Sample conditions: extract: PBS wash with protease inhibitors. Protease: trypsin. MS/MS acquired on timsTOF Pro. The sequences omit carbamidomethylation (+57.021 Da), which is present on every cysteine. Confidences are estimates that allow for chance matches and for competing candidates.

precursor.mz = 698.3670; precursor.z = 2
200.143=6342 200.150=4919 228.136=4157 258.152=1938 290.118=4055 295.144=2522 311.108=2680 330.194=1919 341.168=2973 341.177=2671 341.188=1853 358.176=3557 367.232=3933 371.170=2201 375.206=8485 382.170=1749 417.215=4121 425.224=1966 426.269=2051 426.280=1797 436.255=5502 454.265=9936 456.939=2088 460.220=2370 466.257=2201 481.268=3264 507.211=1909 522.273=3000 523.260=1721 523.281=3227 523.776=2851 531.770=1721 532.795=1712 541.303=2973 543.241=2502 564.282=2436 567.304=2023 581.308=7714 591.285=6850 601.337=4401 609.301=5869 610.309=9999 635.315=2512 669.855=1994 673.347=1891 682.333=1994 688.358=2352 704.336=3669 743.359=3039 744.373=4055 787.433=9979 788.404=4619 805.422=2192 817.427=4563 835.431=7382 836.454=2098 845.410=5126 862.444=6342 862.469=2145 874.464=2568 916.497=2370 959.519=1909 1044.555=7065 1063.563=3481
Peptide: NIFFSPVGISMAL
Posterior probability: 99%
Modified residues: none
Molecular formula: C66H102N14O17S
Theoretical neutral mass: 1394.7268 Da
Precursor error: -5.3 ppm
Intensity explained: 44%
Backbone bonds with an ion: 6 of 12
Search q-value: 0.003
Neutral mass: 1394.719 Da
Termini: one end was not made by the enzyme
Residues the ladder does not order: N1-I2, P6-V7, I9-L13
Peak identities:
200.143=6342(a2) 200.150=4919(n/a) 228.136=4157(b2) 258.152=1938(n/a) 290.118=4055(internal SMA) 295.144=2522(n/a) 311.108=2680(n/a) 330.194=1919(n/a) 341.168=2973(n/a) 341.177=2671(n/a) 341.188=1853(n/a) 358.176=3557(b3-NH3) 367.232=3933(internal PVGI) 371.170=2201(n/a) 375.206=8485(b3) 382.170=1749(n/a) 417.215=4121(n/a) 425.224=1966(n/a) 426.269=2051(n/a) 426.280=1797(n/a) 436.255=5502(n/a) 454.265=9936(internal PVGIS) 456.939=2088(n/a) 460.220=2370(n/a) 466.257=2201(n/a) 481.268=3264(n/a) 507.211=1909(n/a) 522.273=3000(b4) 523.260=1721(n/a) 523.281=3227(n/a) 523.776=2851(n/a) 531.770=1721(n/a) 532.795=1712(n/a) 541.303=2973(n/a) 543.241=2502(n/a) 564.282=2436(n/a) 567.304=2023(n/a) 581.308=7714(a5) 591.285=6850(b5-H2O) 601.337=4401(n/a) 609.301=5869(b5) 610.309=9999(n/a) 635.315=2512(n/a) 669.855=1994(n/a) 673.347=1891(n/a) 682.333=1994(n/a) 688.358=2352(b6-H2O) 704.336=3669(n/a) 743.359=3039(n/a) 744.373=4055(n/a) 787.433=9979(y8) 788.404=4619(b7-NH3) 805.422=2192(b7) 817.427=4563(n/a) 835.431=7382(n/a) 836.454=2098(n/a) 845.410=5126(b8-NH3) 862.444=6342(b8) 862.469=2145(n/a) 874.464=2568(y9) 916.497=2370(n/a) 959.519=1909(n/a) 1044.555=7065(b10-H2O) 1063.563=3481(n/a)